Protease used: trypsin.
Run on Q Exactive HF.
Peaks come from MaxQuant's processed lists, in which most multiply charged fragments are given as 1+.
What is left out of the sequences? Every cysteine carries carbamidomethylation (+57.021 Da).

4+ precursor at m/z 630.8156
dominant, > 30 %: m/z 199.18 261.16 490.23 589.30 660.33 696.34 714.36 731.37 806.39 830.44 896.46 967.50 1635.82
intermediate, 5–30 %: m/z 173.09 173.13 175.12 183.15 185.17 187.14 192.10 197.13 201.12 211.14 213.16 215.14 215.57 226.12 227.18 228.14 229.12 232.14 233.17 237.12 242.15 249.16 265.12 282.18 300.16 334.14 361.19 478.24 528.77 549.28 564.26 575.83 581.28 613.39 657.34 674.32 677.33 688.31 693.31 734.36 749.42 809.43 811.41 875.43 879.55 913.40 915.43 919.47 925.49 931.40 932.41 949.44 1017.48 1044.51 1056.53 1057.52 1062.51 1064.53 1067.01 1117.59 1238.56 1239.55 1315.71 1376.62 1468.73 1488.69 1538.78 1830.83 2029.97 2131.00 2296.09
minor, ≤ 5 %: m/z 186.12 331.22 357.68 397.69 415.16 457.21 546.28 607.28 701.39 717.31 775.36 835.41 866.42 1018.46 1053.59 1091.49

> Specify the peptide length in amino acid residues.
Length: 21 residues.

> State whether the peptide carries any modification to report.
Negative.

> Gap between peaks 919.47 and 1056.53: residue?
Difference 137.06, in line with histidine (H) (residue mass 137.06).

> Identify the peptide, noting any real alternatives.
ILYTSLCHTDLFHLLESTDNK
Reliability: 0.99
Not ruled out: none

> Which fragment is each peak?
261.16 y2; 564.26 y5; 693.31 y6; 806.39 y7; 919.47 y8; 1056.53 y9; 528.77 y9++; 835.41 y14++; 915.43 y15++; 2029.97 y17; 677.33 y17+++; 2131.00 y18; 227.18 b2; 1057.52 y18-NH3++; 199.18 a2

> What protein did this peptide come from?
Alcohol dehydrogenase 8b isoform X1 (adh8b, A0AC58H0Q9), residues 41 to 61.

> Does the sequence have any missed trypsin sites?
Missed sites: 0.

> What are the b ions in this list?
b2.